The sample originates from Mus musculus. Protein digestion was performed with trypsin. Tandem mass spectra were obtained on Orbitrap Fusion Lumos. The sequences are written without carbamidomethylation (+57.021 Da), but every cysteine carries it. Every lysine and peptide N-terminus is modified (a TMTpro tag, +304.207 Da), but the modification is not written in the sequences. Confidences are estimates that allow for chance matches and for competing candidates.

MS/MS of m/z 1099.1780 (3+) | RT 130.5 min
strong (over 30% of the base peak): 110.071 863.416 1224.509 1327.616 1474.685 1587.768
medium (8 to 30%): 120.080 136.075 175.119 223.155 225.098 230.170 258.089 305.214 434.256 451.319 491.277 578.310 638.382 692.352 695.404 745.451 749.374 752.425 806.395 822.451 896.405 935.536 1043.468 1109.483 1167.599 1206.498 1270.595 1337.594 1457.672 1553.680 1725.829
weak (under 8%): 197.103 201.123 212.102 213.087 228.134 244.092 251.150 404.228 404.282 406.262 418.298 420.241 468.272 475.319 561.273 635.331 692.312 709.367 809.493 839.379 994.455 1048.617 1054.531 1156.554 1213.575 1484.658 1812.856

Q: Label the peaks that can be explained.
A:
mz,ion
175.119,y1
561.273,y5
692.312,y6
839.379,y7
896.405,y8
1043.468,y9
1156.554,y10
1213.575,y11
1270.595,y12
1327.616,y13
1474.685,y14
1587.768,y15
434.256,b1
491.277,b2
578.310,b3
635.331,b4
692.352,b5
749.374,b6
806.395,b7
863.416,b8
994.455,b9
1109.483,b10
1224.509,b11
1337.594,b12
1484.658,b13
1457.672,y14-NH3
1206.498,b11-H2O
1553.680,b14-H2O
406.262,a1
197.103,int(SH-CO)
223.155,int(HI-CO)
225.098,int(SH)
228.134,int(GGL)
251.150,int(HI)
110.071,immonium H
120.080,immonium F
305.214,tag ion

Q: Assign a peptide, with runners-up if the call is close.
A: {"EGSGGGGGMDDIFSHIFGGGLFGFMGNQSR": 0.99}

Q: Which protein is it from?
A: DnaJ homolog subfamily A member 2 (Dnaja2, Q9QYJ0), residues 76 to 105.

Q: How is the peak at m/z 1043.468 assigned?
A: The ion y9 accounts for m/z 1043.468: the last 9 residues (FGFMGNQSR), charge 1+.

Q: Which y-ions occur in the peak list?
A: y1, y5, y6, y7, y8, y9, y10, y11, y12, y13, y14 and y15.